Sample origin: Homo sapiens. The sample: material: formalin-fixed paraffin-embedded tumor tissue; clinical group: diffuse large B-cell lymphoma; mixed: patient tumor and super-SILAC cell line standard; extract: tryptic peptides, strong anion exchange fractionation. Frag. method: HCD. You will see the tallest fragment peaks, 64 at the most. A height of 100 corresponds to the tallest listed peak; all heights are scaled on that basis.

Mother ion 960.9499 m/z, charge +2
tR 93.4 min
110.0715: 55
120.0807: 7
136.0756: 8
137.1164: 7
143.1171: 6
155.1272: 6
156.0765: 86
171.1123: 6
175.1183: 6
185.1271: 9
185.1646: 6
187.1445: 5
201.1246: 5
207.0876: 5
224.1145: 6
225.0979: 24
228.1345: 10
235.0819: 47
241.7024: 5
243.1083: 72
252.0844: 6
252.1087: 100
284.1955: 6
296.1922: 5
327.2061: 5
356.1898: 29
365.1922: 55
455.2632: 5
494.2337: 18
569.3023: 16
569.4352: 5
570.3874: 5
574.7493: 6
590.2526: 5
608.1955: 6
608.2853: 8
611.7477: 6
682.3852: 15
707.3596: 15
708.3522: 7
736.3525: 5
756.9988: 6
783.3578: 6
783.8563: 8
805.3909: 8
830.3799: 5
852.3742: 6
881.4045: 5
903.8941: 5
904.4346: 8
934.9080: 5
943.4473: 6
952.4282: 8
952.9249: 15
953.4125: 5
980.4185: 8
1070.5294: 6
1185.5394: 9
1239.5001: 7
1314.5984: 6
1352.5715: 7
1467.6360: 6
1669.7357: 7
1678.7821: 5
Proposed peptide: NHIENQDEC[Carbamidomethyl]VLNVISH
Est. probability: 0.99
Lower-ranked matches: -
Modified residues: carbamidomethylation on C9; Elemental formula: C79H125N25O29S; Explained intensity: 74%; From protein: Large ribosomal subunit protein mL37 (MRPL37, Q9BZE1); Species: Homo sapiens; Neutral mass: 1919.885 Da; Order not fixed by the main ion series: N1-H2, C9-V10
What each peak is: y1 +H 156.08, y2 +S 243.11, y3 +I 356.19, y4 +V 455.26, y5 +N 569.30, y6 +L 682.39, y9 +EC[Carbamidomethyl]V 1070.53, y10 +D 1185.54, b2 +NH 252.11, b3 +I 365.19, b4 +E 494.23, b5 +N 608.29, b8 +QDE 980.42, b10 +C[Carbamidomethyl]V 1239.50, b11 +L 1352.57, b13++ +NV 783.36, b14 +I 1678.78, y2-H2O 225.10, b2-NH3 235.08, b10-NH3++ 611.75, a2 224.11, parent-NH3++ 952.43, int. IS 201.12, int. LN 228.13, Imm-H 110.07, b13++ isotope 783.86, parent-NH3++ isotope 952.92